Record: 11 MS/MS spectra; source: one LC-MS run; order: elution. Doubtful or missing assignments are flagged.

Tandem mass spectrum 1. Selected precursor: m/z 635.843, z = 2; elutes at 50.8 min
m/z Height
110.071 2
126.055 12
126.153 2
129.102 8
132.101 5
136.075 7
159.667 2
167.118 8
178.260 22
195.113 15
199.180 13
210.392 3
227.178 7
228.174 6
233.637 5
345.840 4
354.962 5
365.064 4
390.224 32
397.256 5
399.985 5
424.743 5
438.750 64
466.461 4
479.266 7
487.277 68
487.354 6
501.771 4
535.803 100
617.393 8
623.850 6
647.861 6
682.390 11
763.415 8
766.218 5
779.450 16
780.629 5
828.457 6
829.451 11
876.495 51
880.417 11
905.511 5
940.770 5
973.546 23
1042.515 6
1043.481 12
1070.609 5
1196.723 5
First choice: AEPPPPPEPARI
Estimated confidence: very high, 98%
PTMs: none
Calculated mass: 1269.6717 Da
Intensity explained: 60%
Backbone bonds with an ion: 6 of 11
What each peak is: 132.101 (y1) | 167.118 (internal PP-28) | 195.113 (internal PP) | 390.224 (y7^2) | 438.750 (y8^2) | 487.277 (y9^2) | 535.803 (y10^2) | 682.390 (y6) | 876.495 (y8) | 973.546 (y9) | 1070.609 (y10)

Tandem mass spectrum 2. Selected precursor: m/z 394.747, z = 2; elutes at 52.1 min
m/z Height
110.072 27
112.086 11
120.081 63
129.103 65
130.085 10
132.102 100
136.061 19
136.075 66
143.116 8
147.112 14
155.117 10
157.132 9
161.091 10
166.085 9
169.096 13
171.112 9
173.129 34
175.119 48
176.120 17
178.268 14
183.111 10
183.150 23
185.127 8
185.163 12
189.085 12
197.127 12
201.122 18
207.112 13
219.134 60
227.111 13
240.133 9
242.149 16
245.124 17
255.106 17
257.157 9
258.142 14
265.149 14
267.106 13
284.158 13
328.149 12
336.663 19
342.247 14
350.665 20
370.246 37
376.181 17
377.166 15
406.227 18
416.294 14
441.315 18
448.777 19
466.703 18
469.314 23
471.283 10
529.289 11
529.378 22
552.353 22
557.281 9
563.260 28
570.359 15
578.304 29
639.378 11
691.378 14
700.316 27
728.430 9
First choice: KAGIVTSL
Estimated confidence: high, 95%
PTMs: none
Calculated mass: 787.4804 Da
Intensity explained: 25%
Backbone bonds with an ion: 4 of 7
What each peak is: 132.102 (y1) | 183.111 (b2-17) | 201.122 (y2-18) | 219.134 (y2) | 240.133 (b3-17) | 242.149 (internal AGI) | 370.246 (b4) | 469.314 (b5) | 552.353 (b6-18) | 570.359 (b6) | 639.378 (b7-18)

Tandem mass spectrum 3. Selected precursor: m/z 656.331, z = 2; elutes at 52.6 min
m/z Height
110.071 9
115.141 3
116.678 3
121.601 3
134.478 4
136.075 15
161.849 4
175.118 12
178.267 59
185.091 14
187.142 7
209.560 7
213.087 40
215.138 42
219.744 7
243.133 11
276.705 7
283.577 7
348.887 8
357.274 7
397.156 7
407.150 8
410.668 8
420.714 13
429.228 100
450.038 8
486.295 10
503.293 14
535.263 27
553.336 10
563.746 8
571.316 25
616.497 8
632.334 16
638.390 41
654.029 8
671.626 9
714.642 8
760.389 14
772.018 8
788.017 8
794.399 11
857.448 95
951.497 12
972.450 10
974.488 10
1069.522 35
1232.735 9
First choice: ELPDPQESIQR
Estimated confidence: very high, 98%
PTMs: none
Calculated mass: 1310.6466 Da
Intensity explained: 53%
Backbone bonds with an ion: 6 of 10
What each peak is: 175.118 (y1) | 185.091 (internal PD-28) | 213.087 (internal PD) | 215.138 (a2) | 243.133 (b2) | 420.714 (y7-17^2) | 429.228 (y7^2) | 503.293 (y4) | 535.263 (y9^2) | 632.334 (y5) | 760.389 (y6) | 857.448 (y7) | 1069.522 (y9)

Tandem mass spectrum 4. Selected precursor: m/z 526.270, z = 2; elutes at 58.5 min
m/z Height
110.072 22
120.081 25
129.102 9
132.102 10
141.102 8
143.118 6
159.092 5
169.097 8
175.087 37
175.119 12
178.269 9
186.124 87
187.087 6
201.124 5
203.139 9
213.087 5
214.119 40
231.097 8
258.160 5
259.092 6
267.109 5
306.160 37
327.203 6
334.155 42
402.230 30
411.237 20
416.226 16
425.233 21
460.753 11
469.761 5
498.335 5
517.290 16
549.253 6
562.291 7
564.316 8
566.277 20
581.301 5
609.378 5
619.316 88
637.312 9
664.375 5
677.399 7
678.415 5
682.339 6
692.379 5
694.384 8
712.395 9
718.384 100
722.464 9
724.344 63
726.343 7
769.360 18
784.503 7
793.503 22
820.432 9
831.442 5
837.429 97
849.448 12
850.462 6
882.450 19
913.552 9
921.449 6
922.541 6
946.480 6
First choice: not identified
A peptide near this m/z would explain some peaks: EEALRLHAL, 2+, precursor 526.30. Ions: 132.102 (y1) | 203.139 (y2) | 259.092 (b2) | 609.378 (y5) | 712.395 (b6) | 722.464 (y6) | 793.503 (y7) | 922.541 (y8)

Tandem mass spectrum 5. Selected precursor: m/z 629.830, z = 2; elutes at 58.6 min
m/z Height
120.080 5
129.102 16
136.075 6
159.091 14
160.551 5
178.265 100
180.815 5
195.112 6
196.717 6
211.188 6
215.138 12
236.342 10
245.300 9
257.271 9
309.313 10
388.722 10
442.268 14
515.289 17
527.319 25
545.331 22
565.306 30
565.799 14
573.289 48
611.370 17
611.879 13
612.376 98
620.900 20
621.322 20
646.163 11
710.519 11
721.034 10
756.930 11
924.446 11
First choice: no peptide assigned

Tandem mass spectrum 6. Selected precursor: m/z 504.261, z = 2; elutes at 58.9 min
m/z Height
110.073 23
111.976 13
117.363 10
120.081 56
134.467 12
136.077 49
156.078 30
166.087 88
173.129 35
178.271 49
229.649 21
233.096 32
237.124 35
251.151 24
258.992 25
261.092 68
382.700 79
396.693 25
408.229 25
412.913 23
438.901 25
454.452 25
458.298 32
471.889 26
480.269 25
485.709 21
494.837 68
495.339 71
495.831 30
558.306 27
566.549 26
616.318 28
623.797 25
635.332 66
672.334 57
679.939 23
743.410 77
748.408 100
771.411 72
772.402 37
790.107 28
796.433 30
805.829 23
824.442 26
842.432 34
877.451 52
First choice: RTDEIGVAF
Estimated confidence: moderate, 70%
What each peak is: 120.081 (imm. F) | 166.087 (y1) | 237.124 (y2) | 635.332 (y6) | 672.334 (b6) | 743.410 (a7) | 771.411 (b7) | 824.442 (b8-18) | 842.432 (b8)

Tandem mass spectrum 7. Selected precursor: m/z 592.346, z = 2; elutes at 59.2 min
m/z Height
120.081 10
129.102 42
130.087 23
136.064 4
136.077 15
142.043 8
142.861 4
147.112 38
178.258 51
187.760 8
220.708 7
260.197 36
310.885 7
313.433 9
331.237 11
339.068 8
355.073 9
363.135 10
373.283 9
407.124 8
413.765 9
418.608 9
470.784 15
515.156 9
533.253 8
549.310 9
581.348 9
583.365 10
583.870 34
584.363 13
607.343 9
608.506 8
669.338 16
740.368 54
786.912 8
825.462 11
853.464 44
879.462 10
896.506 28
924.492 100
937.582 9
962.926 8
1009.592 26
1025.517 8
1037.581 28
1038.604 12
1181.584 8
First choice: RVYSYALALK
Estimated confidence: high, 95%
PTMs: none
Calculated mass: 1182.6761 Da
Intensity explained: 54%
Backbone bonds with an ion: 5 of 9
What each peak is: 129.102 (y1-18) | 130.087 (y1-17) | 136.077 (imm. Y) | 147.112 (y1) | 260.197 (y2) | 331.237 (y3) | 669.338 (b5) | 740.368 (b6) | 825.462 (a7) | 853.464 (b7) | 896.506 (a8) | 924.492 (b8) | 1037.581 (b9)

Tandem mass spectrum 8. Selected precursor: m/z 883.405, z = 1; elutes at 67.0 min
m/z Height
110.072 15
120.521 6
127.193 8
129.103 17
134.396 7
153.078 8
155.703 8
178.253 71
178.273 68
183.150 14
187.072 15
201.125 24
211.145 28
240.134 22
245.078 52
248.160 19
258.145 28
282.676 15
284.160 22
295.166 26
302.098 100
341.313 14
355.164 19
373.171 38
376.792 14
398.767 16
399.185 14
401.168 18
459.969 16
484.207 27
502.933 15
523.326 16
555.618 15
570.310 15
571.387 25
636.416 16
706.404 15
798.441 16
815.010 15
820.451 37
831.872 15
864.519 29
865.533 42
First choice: DEGVTSLY
Estimated confidence: high, 85%
PTMs: none
Calculated mass: 882.3971 Da
Intensity explained: 30%
Backbone bonds with an ion: 4 of 7
What each peak is: 240.134 (internal GVT-18) | 245.078 (b2) | 258.145 (internal GVT) | 295.166 (y2) | 302.098 (b3) | 373.171 (a4) | 401.168 (b4) | 484.207 (b5-18)

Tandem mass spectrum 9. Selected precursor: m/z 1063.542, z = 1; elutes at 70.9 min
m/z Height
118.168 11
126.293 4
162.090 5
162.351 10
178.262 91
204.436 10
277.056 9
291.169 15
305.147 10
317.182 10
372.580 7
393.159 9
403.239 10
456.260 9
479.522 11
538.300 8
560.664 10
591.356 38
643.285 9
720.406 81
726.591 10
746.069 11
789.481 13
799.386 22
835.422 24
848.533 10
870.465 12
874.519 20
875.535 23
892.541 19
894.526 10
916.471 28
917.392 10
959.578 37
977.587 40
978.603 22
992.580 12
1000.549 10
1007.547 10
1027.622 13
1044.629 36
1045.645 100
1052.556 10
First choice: VEDEGLRVF
Estimated confidence: high, 95%
PTMs: none
Calculated mass: 1062.5346 Da
Intensity explained: 12%
Backbone bonds with an ion: 4 of 8
What each peak is: 403.239 (y3-18) | 591.356 (y5) | 643.285 (b6) | 799.386 (b7) | 835.422 (y7)

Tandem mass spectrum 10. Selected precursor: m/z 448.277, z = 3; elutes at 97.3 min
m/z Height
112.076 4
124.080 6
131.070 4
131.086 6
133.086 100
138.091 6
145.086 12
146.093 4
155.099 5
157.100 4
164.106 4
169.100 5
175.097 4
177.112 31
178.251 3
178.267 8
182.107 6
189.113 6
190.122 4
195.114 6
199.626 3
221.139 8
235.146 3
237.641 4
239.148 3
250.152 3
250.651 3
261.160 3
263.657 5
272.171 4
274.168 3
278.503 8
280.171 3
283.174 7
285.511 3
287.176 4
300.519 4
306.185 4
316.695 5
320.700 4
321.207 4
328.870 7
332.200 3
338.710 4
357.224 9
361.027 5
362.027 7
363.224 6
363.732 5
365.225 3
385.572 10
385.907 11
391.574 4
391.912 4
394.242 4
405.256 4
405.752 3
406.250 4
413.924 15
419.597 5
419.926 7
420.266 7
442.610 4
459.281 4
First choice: unknown

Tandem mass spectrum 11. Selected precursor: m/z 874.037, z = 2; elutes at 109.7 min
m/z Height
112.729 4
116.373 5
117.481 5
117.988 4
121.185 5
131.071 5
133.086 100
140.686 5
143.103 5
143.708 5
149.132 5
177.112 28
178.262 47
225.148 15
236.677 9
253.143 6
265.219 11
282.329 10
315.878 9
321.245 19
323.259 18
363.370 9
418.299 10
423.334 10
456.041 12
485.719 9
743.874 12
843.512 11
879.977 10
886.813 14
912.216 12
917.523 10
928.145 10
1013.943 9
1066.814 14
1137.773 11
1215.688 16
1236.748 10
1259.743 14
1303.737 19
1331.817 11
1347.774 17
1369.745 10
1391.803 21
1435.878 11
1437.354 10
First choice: no confident match

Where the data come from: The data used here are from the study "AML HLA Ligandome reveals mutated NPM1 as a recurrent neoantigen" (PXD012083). The sample was sourced from Homo sapiens. Sample conditions: clinical group: acute myeloid leukemia; extract: HLA-bound peptides (immunoprecipitation). No protease was added before measurement. Acquired with HCD fragmentation.